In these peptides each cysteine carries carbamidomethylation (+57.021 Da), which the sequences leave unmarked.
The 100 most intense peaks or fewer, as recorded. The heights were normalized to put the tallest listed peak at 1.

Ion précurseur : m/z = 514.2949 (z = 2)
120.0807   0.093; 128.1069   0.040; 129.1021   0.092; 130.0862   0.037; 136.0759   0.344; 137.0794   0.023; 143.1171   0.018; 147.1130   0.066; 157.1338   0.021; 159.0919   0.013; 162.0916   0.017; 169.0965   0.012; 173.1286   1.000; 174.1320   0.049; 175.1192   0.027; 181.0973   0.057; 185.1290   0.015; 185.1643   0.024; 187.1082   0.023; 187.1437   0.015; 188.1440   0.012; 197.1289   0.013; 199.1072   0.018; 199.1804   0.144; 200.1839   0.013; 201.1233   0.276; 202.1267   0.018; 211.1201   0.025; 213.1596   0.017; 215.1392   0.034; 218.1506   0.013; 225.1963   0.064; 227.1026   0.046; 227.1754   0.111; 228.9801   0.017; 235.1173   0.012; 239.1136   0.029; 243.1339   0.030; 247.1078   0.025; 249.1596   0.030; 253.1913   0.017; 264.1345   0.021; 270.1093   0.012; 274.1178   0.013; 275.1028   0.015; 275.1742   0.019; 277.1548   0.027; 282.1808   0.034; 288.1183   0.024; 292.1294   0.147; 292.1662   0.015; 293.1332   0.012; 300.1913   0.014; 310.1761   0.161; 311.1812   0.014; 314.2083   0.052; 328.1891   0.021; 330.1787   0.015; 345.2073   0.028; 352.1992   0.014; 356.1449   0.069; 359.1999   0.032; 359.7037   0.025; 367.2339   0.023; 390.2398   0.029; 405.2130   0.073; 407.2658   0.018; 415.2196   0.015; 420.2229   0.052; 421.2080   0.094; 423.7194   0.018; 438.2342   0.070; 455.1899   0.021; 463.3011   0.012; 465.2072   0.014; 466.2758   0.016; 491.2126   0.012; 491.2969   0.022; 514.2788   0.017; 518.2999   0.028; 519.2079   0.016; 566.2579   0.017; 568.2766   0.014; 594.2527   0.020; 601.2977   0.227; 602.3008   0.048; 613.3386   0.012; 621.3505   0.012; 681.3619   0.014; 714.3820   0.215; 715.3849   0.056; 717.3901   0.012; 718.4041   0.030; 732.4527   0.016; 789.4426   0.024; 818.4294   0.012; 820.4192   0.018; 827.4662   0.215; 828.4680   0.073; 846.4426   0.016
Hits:
- SIILYQYK (0.99)
Mods: none; Elemental formula: C50H78N10O13; Theoretical neutral mass: 1026.5750 Da; Mass error: +0.3 ppm; Bonds covered: 6 of 7; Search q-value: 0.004; Precursor neutral mass: 1026.575 Da
Fragment annotation: y1 +K = 147.1130 | y2 +Y = 310.1761 | y3 +Q = 438.2342 | y4 +Y = 601.2977 | y5 +L = 714.3820 | y6 +I = 827.4662 | b2 +SI = 201.1233 | b3 +I = 314.2083 | y1-H2O = 129.1021 | y1-NH3 = 130.0862 | y2-H2O = 292.1662 | y3-H2O = 420.2229 | y3-NH3 = 421.2080 | a2 = 173.1286 | int(II-CO) = 199.1804 | int(II) = 227.1754 | int(LY-CO) = 249.1596 | int(YQ-CO) = 264.1345 | int(LY) = 277.1548 | int(YQ) = 292.1294 | int(ILY) = 390.2398 | int(LYQ) = 405.2130 | int(YQY) = 455.1899 | int(ILYQ) = 518.2999 | int(LYQY) = 568.2766 | Y immonium = 136.0759 | Y immonium isotope = 137.0794 | a2 isotope = 174.1320 | int(II-CO) isotope = 200.1839 | b2 isotope = 202.1267 | int(YQ) isotope = 293.1332 | y2 isotope = 311.1812 | y4 isotope = 602.3008 | y5 isotope = 715.3849 | y6 isotope = 828.4680

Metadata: Experimental condition: organism: Metallosphaera javensis; material: whole cells; treatment: none (host monoculture). Digestion: trypsin. Mass spectrometer Orbitrap Exploris 480, fragmentation HCD.